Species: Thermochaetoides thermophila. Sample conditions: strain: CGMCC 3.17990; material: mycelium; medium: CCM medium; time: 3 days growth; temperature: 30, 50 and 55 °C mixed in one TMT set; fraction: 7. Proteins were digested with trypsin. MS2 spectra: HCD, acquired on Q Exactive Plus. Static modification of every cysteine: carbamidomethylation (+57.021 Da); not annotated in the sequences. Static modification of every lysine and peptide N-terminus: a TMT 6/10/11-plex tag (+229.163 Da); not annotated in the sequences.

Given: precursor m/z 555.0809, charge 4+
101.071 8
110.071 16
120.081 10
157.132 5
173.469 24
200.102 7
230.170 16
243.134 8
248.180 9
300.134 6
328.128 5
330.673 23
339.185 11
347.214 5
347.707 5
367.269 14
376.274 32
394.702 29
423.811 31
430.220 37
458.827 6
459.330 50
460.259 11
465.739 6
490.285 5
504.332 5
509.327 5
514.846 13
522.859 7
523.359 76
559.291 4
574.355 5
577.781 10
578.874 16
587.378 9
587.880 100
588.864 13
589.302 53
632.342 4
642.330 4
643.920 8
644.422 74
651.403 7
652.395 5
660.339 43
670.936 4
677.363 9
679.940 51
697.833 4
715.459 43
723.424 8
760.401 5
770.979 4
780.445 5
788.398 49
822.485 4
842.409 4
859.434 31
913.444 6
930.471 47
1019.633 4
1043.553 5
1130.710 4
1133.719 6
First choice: TEEAQAALEQALKK
Conf.: 99%
Mods: only the fixed ones | Theoretical neutral mass: 2216.2985 Da | Precursor error: -1.8 ppm | Explained intensity: 71% | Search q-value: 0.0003 | Neutral mass: 2216.294 Da | Order not fixed by the main ion series: T1-E2
Peak labels:
immonium Q 101.071
internal-AQ 200.102
whole tag 230.170
internal-LE 243.134
y2++ 367.269
y1 376.274
y3++ 423.811
y4++ 459.330
b2 460.259
y5-NH3++ 514.846
y5++ 523.359
y6-H2O++ 578.874
y6++ 587.880
b3 589.302
a4 632.342
b4-H2O 642.330
y7++ 644.422
b4 660.339
y8-H2O++ 670.936
y8++ 679.940
y9++ 715.459
a5 760.401
y10-NH3++ 770.979
b5 788.398
b6-NH3 842.409
b6 859.434
b7-NH3 913.444
b7 930.471
b8 1043.553